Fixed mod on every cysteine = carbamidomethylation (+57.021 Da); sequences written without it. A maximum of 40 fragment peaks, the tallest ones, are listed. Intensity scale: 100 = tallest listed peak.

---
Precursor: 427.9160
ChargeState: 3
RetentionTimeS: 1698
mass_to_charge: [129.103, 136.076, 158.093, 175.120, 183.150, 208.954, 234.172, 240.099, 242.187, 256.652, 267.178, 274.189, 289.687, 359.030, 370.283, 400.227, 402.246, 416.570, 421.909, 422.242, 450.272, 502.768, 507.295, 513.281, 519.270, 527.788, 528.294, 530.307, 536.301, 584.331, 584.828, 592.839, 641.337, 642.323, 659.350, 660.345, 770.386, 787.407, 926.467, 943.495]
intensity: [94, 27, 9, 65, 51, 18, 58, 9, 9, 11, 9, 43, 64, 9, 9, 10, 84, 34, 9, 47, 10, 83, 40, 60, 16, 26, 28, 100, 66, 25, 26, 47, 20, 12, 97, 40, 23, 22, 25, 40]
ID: PLKGVQEQQVR
Est. probability: 99%
Other possibilities: n/a
PTMs: none; Elemental formula: C55H96N18O17; Monoisotopic mass: 1280.7201 Da; Precursor error: +4.7 ppm; Explained intensity: 63%; Protein's organism: Homo sapiens; Precursor neutral mass: 1280.726 Da; Order taken from the database: G4-V5
Assignments: 530.307 -> y4+ | 659.350 -> y5+ | 402.246 -> y3+ | 536.301 -> y9++ | 175.120 -> y1+ | 513.281 -> y4-NH3+ | 183.150 -> a2+ | 592.839 -> y10++ | 422.242 -> p-NH3+++ | 274.189 -> y2+ | 943.495 -> y8+ | 528.294 -> y9-NH3++ 13C | 584.828 -> y10-NH3++ 13C | 527.788 -> y9-NH3++ | 926.467 -> y8-NH3+ | 584.331 -> y10-NH3++ | 770.386 -> y6-NH3+ | 787.407 -> y6+ | 641.337 -> y5-H2O+ | 642.323 -> y5-NH3+ | 421.909 -> p-H2O+++ | 242.187 -> LK internal | 158.093 -> y1-NH3+

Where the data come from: The biological material was derived from Homo sapiens. Which fragmentation method? HCD.